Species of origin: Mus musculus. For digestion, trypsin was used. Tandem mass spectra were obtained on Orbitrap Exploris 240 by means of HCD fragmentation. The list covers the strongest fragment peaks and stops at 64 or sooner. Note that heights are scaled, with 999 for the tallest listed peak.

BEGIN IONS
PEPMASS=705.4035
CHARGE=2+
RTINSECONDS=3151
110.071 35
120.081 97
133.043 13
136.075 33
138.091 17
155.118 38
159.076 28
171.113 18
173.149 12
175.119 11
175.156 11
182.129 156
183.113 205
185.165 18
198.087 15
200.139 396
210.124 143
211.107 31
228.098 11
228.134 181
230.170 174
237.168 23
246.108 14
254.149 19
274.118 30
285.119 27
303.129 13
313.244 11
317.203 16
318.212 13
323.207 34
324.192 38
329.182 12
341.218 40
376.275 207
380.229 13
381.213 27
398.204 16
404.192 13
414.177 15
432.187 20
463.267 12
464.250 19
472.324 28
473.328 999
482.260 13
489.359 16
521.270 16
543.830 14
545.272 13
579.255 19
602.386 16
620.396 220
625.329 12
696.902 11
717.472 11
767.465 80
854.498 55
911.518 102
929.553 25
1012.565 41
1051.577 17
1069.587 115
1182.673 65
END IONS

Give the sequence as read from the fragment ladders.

The precursor m/z of 705.4035 at charge 2+ translates to a neutral mass of 1408.792 Da.

The y-ion series, read from the C-terminus, with a start of 19.018 (water plus a proton):
y1 376.275: +357.257 = K(+229.16)
y2 473.328: +97.053 = P
y3 620.396: +147.068 = F
y4 767.465: +147.069 = F
y5 854.498: +87.033 = S
y6 911.518: +57.020 = G
y7 1012.565: +101.047 = T
y8 1069.587: +57.022 = G
y9 1182.673: +113.086 = L/I
Remaining mass between the last y ion and MH+: 227.13 = tentatively A + R, or L/I + N, or Q + V, order unknown

b ladder from the N-terminus, baseline proton = 1.007:
b2 228.134: +227.127 = tentatively A + R, or L/I + N, or Q + V, order unknown
b3 341.218: +113.084 = L/I

That gives <227.127>LGTGSFFPK[TMT6plex]; these steps do not settle the rest. Mass does not tell L from I, so L stands for either.

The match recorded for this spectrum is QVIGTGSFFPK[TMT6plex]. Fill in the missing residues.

QV weighs 227.127, for the gap of 227.127.
Whole peptide: calculated 1408.792 Da, measured 1408.792.

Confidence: firm, 99%
Peak identities: 120.081: imm F; 159.076: GT internal; 171.113: IG internal; 200.139: a2; 210.124: b2-H2O; 211.107: b2-NH3; 228.098: TGS-H2O internal; 228.134: b2; 230.170: tag ion; 246.108: TGS internal; 303.129: GTGS internal; 323.207: b3-H2O; 324.192: b3-NH3; 329.182: IGTG internal; 341.218: b3; 376.275: y1; 380.229: b4-H2O; 381.213: b4-NH3; 473.328: y2; 482.260: b5-NH3; 602.386: y3-H2O; 620.396: y3; 625.329: b7-H2O; 767.465: y4; 854.498: y5; 911.518: y6; 1012.565: y7; 1051.577: y8-H2O; 1069.587: y8; 1182.673: y9